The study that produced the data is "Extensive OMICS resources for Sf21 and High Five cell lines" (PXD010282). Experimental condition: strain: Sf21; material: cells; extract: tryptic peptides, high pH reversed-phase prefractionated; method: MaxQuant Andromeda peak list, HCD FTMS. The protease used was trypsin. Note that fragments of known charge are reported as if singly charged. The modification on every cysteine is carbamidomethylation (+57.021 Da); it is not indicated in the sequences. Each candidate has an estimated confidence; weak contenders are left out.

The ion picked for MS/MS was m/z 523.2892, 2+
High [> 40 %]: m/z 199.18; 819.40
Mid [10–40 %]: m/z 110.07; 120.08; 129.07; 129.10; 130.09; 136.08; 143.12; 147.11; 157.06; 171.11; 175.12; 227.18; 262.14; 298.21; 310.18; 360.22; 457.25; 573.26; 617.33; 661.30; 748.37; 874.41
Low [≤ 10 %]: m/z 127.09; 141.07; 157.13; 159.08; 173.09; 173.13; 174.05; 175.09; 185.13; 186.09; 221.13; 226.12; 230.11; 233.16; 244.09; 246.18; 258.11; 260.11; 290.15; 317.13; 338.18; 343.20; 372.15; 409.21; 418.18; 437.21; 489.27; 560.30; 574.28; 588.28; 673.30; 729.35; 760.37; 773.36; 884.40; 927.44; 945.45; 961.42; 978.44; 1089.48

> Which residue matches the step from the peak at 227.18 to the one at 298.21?
Observed 71.03, residue mass 71.04, matched to alanine (A).

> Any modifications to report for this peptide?
Nope.

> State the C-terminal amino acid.
Lysine (K).

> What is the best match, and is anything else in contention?
LIAMGAENVK (99%)

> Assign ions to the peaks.
199.18: a2, 819.40: y8, 227.18: b2, 147.11: y1, 129.10: y1-H2O, 617.33: y6, 130.09: y1-NH3, 748.37: y7, 298.21: b3, 360.22: y3, 260.11: internal AMG, 343.20: y3-NH3, 372.15: internal GAEN, 246.18: y2, 489.27: y4, 560.30: y5, 258.11: internal GAE

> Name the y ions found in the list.
y1, y2, y3, y4, y5, y6, y7 and y8.